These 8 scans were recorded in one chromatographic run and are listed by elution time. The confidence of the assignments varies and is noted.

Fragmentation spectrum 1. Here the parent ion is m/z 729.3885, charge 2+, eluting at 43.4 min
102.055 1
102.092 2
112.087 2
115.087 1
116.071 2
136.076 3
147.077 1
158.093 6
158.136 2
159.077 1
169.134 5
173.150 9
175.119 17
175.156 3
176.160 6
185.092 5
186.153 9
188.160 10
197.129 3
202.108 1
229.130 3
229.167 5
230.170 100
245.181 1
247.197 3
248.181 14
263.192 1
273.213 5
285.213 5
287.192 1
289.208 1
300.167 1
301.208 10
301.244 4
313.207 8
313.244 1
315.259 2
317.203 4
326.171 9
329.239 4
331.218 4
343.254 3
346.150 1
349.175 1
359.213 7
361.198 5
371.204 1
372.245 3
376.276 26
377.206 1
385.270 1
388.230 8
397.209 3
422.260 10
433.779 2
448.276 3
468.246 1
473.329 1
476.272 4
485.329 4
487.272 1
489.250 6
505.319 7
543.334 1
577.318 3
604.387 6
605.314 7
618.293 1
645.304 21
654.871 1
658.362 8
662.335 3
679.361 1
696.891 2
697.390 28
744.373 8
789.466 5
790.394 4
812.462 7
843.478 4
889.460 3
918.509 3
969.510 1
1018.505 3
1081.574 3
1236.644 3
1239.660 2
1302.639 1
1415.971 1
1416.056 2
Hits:
1. (+229.16)-ENGDVPVEAAAR isolated at M+1	more likely than not, 65%
Peak assignments: 102.06: Imm-E, 112.09: Imm-R-17, 158.09: y1-17, 175.12: y1, 229.13: y2-17, 230.17: cleaved tag, 300.17: y3-17, 331.22: a1, 359.21: b1, 371.20: y4-17, 388.23: y4, 645.30: b4, 744.37: b5, 812.46: y8

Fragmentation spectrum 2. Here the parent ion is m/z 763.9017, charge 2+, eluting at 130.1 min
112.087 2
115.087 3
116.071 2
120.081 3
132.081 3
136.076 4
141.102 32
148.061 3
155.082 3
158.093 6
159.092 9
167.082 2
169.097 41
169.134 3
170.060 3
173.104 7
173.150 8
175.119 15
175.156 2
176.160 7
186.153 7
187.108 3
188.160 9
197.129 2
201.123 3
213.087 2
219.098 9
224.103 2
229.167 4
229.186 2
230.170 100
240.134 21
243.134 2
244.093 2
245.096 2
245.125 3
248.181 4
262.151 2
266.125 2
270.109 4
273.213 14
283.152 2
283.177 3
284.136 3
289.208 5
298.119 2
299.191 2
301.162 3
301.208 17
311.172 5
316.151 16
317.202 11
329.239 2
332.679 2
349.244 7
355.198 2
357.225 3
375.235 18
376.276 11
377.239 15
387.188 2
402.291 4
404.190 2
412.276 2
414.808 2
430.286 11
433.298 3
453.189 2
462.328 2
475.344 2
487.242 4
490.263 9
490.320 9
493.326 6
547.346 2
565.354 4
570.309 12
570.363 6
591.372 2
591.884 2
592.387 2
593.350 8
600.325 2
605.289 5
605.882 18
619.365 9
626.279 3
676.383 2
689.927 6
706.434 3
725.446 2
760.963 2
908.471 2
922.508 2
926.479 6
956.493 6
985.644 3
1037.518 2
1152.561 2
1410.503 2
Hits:
1. (+229.16)-SLYLTDDDLSR	almost certain, 99%
Explained intensity: 33%
Peak assignments: 112.09: Imm-R-17, 136.08: Imm-Y, 158.09: y1-17, 175.12: y1, 230.17: cleaved tag, 245.13: y2-17, 262.15: y2, 289.21: a1, 317.20: b1, 357.23: y3-18, 375.24: y3, 402.29: a2, 412.28: b2-18, 430.29: b2, 490.26: y4, 565.35: a3, 593.35: b3, 605.29: y5, 706.43: b4, 922.51: b6, 1152.56: b8

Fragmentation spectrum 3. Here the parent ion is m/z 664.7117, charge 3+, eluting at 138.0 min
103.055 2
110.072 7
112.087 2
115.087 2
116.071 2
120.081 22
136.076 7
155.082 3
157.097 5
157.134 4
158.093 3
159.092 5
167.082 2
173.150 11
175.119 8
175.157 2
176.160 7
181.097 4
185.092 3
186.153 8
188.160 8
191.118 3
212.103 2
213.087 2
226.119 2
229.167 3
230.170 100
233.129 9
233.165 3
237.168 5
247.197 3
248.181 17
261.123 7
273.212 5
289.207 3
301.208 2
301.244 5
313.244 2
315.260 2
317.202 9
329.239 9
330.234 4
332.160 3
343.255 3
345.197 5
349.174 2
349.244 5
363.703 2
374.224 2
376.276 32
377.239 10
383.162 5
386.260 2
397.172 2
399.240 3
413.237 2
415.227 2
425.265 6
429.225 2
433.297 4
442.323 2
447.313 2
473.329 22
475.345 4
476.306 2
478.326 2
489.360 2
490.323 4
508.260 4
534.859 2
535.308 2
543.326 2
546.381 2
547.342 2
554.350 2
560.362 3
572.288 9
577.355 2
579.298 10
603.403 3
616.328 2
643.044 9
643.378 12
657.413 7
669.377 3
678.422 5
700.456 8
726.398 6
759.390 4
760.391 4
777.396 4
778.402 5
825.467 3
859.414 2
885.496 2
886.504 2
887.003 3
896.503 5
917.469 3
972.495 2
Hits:
1. (+229.16)-SGM(+15.99)DWTIVRPGGLK(+229.16) isolated at M+1	highly likely, 90%
Explained intensity: 36%
Peak assignments: 112.09: Imm-R-17, 159.09: Imm-W, 230.17: cleaved tag, 289.21: a1, 317.20: b1, 374.22: b2, 376.28: y1, 489.36: y2, 534.86: y8^2, 546.38: y3, 572.29: b4-64, 603.40: y4, 643.04: precursor-64^3, 643.38: precursor-64^3 M+1, 678.42: y10^2, 700.46: y5, 859.41: b6-64, 972.50: b7-64

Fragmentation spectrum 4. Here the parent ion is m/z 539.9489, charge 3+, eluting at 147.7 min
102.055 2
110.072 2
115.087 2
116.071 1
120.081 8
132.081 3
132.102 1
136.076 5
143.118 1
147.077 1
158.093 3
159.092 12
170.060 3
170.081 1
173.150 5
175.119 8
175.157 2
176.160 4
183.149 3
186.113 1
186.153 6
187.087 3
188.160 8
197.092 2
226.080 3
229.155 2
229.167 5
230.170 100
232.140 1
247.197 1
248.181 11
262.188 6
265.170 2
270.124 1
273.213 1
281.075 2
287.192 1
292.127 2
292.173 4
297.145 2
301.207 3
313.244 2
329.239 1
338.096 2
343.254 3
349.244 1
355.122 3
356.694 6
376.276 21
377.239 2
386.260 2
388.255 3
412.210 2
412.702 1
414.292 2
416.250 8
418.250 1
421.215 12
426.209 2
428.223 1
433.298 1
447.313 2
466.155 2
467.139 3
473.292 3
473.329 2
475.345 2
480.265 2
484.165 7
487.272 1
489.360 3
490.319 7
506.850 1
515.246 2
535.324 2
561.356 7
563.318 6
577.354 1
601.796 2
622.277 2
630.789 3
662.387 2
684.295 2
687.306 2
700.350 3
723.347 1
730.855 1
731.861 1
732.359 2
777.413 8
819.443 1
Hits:
1. (+229.16)-WFVDEEANK(+229.16) with a sodium ion in place of a proton (+21.982 Da) (unlocalised)	highly likely, 90%
Peak assignments: 102.06: Imm-E, 120.08: Imm-F, 159.09: Imm-W, 230.17: cleaved tag, 356.69: y4^2, 376.28: y1, 388.26: a1, 412.21: y5-18^2, 412.70: y5-17^2, 416.25: b1, 421.22: y5^2, 466.16: int EE(+21.98)AN, 467.14: int DEE(+21.98)A, 473.29: y2-17, 490.32: y2, 535.32: a2, 561.36: y3, 563.32: b2, 601.80: y8^2, 662.39: b3, 777.41: b4

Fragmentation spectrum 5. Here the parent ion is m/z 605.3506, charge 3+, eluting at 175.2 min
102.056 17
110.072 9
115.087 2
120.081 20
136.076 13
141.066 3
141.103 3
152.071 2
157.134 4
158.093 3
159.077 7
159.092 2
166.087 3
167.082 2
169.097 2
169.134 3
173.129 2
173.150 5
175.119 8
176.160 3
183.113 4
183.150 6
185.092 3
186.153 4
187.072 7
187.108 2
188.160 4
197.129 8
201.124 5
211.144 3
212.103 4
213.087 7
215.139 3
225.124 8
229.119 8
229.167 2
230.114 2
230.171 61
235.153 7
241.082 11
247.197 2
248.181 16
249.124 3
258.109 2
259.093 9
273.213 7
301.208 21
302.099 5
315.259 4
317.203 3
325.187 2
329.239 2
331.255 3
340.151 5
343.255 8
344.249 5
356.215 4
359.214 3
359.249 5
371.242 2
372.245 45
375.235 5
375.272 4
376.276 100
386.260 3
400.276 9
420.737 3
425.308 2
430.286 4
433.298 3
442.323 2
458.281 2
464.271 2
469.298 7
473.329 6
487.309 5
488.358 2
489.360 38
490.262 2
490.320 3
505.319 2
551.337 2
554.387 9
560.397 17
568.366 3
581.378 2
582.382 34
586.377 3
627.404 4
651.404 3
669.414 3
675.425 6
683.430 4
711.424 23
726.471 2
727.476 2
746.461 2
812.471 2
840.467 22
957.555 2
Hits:
1. (+229.16)-AAPLEELDADAIK(+229.16)	almost certain, 99%
Explained intensity: 64%
Peak assignments: 102.06: Imm-E, 141.10: int AP-28, 159.08: int DA-28, 169.10: int AP, 183.15: int PL-28, 187.07: int DA, 201.12: int LD-28, 211.14: int PL, 229.12: int LD, 230.17: cleaved tag, 241.08: int EE-18, 258.11: int ADA, 259.09: int EE, 273.21: a1, 301.21: b1, 302.10: int DAD, 344.25: a2, 359.25: y1-17, 372.25: b2, 376.28: y1, 469.30: b3, 489.36: y2, 554.39: a4, 560.40: y3, 582.38: b4, 675.43: y4, 683.43: a5, 711.42: b5, 746.46: y5, 812.47: a6, 840.47: b6, 957.56: y7-17

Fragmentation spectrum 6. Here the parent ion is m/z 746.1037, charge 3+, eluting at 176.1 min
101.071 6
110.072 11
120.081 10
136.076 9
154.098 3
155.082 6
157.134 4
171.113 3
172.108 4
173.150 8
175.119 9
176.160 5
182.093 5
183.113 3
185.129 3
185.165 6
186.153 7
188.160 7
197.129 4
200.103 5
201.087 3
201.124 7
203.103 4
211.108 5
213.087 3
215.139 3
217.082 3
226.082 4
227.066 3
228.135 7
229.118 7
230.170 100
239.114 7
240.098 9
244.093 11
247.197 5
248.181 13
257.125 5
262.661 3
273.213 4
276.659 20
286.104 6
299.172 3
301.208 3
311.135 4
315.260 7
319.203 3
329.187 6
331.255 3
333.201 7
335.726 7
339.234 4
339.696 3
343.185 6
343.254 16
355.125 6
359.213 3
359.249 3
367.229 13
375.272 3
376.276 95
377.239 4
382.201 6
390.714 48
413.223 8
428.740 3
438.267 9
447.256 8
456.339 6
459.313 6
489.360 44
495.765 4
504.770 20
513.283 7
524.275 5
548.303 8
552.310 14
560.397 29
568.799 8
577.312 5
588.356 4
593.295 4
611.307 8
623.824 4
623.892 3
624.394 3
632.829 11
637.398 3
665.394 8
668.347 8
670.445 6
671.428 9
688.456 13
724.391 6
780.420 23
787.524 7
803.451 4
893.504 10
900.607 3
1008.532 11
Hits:
1. (+229.16)-HANLDLDQQALVQALK(+229.16) isolated at M+1	almost certain, 99%
Explained intensity: 66%
Peak assignments: 101.07: Imm-Q, 110.07: Imm-H, 157.13: int AL-28, 172.11: int QA-28, 185.13: int AL, 200.10: int QA, 201.12: int LD-28, 228.14: int NL, 229.12: int LD, 230.17: cleaved tag, 244.09: int DQ, 257.13: int QQ, 276.66: b3^2, 299.17: int ANL, 333.20: b4^2, 339.23: a1, 359.25: y1-17, 367.23: b1, 376.28: y1, 382.20: b5-17^2, 390.71: b5^2, 438.27: b2, 447.26: b6^2, 489.36: y2, 495.77: b7-18^2, 504.77: b7^2, 552.31: b3, 560.40: y3, 568.80: b8^2, 623.82: b9-18^2, 632.83: b9^2, 637.40: a4, 665.39: b4, 668.35: b10^2, 670.45: y4-18, 671.43: y4-17, 688.46: y4, 780.42: b5, 787.52: y5, 893.50: b6, 900.61: y6, 1008.53: b7

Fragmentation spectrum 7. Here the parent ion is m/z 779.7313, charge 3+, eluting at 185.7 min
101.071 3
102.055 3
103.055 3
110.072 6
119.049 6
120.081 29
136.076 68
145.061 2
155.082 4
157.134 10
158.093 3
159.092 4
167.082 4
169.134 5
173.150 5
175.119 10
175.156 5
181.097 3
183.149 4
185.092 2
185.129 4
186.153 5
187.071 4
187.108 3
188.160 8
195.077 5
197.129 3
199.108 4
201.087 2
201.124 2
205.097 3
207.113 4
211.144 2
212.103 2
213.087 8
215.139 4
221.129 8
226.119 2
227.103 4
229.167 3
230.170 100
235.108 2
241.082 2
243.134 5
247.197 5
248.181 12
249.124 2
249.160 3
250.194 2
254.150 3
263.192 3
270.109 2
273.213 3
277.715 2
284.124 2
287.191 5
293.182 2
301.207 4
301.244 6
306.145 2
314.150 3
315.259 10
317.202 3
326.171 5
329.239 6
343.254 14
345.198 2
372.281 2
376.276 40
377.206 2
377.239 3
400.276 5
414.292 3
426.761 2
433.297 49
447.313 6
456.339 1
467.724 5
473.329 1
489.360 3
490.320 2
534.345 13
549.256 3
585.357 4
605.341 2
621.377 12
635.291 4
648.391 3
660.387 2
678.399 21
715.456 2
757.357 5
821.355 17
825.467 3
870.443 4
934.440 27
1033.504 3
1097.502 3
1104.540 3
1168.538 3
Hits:
1. (+229.16)-M(+15.99)EEGELYAIETFGSTGK(+229.16) isolated at M+1	almost certain, 99%
Explained intensity: 63%
Peak assignments: 102.06: Imm-E, 120.08: Imm-F, 136.08: Imm-Y, 145.06: int GS, 157.13: int AI-28, 185.13: int AI, 187.07: int EG, 205.10: int FG, 207.11: int YA-28, 215.14: int EL-28, 221.13: int TF-28, 230.17: cleaved tag, 235.11: int YA, 243.13: int EL, 249.12: int TF, 306.15: int TFG, 376.28: y1, 377.21: b1, 433.30: y2, 534.35: y3, 621.38: y4, 635.29: b3, 660.39: y5-18, 678.40: y5, 757.36: b5-64, 821.36: b5, 825.47: y6, 870.44: b6-64, 934.44: b6, 1033.50: b7-64, 1097.50: b7, 1104.54: b8-64, 1168.54: b8

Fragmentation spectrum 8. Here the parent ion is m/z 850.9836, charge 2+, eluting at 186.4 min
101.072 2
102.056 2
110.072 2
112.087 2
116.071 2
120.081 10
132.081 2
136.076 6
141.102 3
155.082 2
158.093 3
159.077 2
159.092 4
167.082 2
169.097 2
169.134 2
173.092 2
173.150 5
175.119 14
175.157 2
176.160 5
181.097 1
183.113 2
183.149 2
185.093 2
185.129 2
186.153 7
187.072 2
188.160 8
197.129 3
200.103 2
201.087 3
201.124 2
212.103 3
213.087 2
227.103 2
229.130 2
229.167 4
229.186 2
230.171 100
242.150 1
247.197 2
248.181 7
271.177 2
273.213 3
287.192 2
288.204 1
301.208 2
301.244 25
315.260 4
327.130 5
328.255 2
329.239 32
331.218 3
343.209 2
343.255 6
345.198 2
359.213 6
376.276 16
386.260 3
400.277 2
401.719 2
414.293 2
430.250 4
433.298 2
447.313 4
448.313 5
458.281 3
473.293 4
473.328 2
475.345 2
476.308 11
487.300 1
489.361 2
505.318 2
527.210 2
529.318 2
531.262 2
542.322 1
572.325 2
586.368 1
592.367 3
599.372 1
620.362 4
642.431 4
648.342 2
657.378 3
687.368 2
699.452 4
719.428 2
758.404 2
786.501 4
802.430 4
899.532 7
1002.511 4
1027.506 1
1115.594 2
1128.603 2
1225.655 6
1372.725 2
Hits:
1. (+229.16)-VFPGGDAELVAQLR	almost certain, 99%
Explained intensity: 54%
Peak assignments: 101.07: Imm-Q, 102.06: Imm-E, 112.09: Imm-R-17, 120.08: Imm-F, 158.09: y1-17, 175.12: y1, 212.10: int PGG, 230.17: cleaved tag, 271.18: y2-17, 288.20: y2, 301.24: a1, 327.13: int PGGD, 329.24: b1, 448.31: a2, 476.31: b2, 487.30: y4, 527.21: int PGGDAE, 586.37: y5, 699.45: y6, 802.43: b6, 899.53: y8, 1002.51: b8, 1115.59: b9, 1128.60: y11, 1225.66: y12, 1372.73: y13

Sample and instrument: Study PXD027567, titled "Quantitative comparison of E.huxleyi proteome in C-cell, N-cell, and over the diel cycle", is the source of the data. The sample was taken from Emiliania huxleyi. Cells sonicated in SDS buffer, FASP/on-filter tryptic digest, TMT labelling, C18 desalting; nanoLC (EASY-nLC 1000, C18, 4 h gradient) on Q Exactive HF. Proteolysis: trypsin. Spectra from Q Exactive HF, fragmentation method HCD.